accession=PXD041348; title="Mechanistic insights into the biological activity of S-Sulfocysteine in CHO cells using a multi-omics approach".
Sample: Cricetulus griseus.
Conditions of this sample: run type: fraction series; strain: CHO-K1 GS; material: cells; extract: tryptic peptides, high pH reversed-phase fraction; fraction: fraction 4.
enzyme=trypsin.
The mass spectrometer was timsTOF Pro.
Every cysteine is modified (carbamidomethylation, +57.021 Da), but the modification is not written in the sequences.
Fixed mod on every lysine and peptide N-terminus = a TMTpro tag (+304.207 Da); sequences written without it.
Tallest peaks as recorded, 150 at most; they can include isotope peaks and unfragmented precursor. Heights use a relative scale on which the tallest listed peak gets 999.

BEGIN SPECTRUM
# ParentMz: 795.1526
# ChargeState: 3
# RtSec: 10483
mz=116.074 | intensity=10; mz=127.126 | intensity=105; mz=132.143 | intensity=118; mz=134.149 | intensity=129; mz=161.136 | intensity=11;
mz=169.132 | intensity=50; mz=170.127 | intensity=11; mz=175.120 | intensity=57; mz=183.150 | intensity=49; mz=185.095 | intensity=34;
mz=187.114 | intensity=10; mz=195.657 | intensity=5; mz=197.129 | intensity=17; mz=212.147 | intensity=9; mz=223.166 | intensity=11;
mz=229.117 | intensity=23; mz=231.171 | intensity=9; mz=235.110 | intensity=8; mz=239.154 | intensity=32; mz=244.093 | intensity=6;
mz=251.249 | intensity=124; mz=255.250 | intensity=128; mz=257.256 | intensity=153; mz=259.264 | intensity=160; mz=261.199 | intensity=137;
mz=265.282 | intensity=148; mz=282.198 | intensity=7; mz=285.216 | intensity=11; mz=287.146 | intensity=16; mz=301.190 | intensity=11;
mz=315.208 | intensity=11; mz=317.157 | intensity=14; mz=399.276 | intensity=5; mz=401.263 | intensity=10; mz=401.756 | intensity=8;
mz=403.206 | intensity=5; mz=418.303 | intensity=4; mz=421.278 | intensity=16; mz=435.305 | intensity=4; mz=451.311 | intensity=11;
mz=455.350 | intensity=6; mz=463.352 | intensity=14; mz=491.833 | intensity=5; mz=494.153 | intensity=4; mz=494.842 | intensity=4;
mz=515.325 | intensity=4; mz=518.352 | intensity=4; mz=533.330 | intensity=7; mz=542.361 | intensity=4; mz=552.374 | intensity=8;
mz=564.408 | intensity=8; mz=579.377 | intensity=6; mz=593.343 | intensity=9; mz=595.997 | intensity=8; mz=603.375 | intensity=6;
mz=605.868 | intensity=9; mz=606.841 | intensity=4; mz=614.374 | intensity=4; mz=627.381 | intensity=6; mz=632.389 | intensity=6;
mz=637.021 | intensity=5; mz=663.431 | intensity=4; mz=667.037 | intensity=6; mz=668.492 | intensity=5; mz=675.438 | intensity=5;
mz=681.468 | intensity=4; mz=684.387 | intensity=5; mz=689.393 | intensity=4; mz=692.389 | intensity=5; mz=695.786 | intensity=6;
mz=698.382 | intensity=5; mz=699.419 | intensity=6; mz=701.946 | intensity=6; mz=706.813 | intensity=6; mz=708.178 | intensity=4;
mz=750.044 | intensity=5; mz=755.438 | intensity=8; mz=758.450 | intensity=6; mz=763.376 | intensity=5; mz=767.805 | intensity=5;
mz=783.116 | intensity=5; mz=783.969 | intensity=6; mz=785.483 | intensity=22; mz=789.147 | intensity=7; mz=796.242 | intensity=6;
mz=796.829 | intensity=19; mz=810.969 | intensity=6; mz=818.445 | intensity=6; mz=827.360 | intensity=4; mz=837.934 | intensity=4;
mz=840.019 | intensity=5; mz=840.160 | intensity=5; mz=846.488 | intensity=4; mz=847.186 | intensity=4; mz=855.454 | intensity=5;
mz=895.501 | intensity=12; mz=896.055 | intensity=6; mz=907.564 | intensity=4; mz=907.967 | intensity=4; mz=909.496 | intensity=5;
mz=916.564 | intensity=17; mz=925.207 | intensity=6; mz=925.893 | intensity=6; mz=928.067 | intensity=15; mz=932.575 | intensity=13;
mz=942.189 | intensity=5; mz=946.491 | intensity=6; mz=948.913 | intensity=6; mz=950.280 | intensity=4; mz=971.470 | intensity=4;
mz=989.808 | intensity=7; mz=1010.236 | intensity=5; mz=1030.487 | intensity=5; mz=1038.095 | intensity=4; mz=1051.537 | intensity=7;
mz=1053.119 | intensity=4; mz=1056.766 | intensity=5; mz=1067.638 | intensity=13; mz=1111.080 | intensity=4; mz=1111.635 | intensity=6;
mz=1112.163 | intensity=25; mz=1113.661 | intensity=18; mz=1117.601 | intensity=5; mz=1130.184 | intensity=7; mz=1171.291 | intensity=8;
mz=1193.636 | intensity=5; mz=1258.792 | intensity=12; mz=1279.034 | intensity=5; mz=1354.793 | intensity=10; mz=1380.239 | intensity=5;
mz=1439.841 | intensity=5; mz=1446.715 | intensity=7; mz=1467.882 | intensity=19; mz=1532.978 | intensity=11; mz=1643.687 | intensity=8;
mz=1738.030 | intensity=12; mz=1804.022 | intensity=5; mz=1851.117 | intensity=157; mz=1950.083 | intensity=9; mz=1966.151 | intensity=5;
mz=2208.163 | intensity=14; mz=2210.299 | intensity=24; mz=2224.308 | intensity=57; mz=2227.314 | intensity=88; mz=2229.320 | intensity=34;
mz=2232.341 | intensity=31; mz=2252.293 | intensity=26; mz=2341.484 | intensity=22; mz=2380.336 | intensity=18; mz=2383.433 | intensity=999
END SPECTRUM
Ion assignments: [(127.126, "tag reporter"), (132.143, "tag reporter"), (134.149, "tag reporter"), (175.120, "y(1)"), (401.756, "b(4)^2"), (418.303, "b(1)"), (515.325, "y(9)^2"), (533.330, "b(2)"), (593.343, "y(5)"), (689.393, "y(6)-NH3"), (785.483, "b(4)-NH3"), (789.147, "prec-H2O^3"), (896.055, "b(14)^2"), (916.564, "y(8)"), (1354.793, "b(10)"), (1467.882, "b(11)"), (1738.030, "y(16)"), (1851.117, "y(17)"), (1966.151, "y(18)"), (2383.433, "prec")]
Best candidate: IDLRPVLGEGLPILASFLR - low, 60%